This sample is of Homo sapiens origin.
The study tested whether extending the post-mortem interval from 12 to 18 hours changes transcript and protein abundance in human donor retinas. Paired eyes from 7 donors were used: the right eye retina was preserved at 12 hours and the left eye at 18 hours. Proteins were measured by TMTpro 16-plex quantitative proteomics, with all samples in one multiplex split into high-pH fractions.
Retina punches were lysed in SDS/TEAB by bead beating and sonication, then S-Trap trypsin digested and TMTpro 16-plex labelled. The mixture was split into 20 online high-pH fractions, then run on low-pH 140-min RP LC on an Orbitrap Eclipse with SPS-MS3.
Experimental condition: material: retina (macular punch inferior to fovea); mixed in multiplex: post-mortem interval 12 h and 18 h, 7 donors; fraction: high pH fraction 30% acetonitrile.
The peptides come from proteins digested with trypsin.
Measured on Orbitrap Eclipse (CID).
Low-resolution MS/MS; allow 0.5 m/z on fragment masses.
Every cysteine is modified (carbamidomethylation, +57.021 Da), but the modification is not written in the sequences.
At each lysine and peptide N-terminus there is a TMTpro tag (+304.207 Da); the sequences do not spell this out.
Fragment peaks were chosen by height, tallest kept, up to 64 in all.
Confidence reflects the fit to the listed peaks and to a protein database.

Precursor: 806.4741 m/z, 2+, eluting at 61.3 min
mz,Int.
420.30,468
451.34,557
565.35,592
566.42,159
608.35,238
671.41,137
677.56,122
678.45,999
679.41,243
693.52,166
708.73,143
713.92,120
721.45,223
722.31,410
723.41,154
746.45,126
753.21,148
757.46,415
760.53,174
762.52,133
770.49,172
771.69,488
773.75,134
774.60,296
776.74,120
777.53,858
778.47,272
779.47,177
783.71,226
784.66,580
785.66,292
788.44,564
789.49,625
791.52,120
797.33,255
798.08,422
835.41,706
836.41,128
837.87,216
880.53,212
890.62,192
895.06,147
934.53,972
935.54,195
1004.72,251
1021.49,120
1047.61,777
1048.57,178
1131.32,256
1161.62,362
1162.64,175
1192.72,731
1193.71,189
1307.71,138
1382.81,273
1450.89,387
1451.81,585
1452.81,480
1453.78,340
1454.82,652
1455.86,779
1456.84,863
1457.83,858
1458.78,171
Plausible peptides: {"DGMNIVLNK": 0.99}
Calculated monoisotopic mass: 1610.9311 Da; Matched intensity: 45%; Protein: Integrator complex subunit 3 (INTS3, Q68E01); Protein positions: 117-125; Protein's organism: Homo sapiens; Observed mass: 1610.934 Da; Order not shown by the fragments: G2-M3
Peaks accounted for: [(420.30, "b(1)"), (451.34, "y(1)"), (565.35, "y(2)"), (566.42, "y(2) isotope"), (608.35, "b(3)"), (678.45, "y(3)"), (679.41, "y(3) isotope"), (722.31, "b(4)"), (723.41, "b(4) isotope"), (760.53, "y(4)-NH3"), (777.53, "y(4)"), (778.47, "y(4) isotope"), (797.33, "parent-H2O^2"), (835.41, "b(5)"), (836.41, "b(5) isotope"), (890.62, "y(5)"), (934.53, "b(6)"), (935.54, "b(6) isotope"), (1004.72, "y(6)"), (1047.61, "b(7)"), (1048.57, "b(7) isotope"), (1161.62, "b(8)"), (1162.64, "b(8) isotope"), (1192.72, "y(8)"), (1193.71, "y(8) isotope")]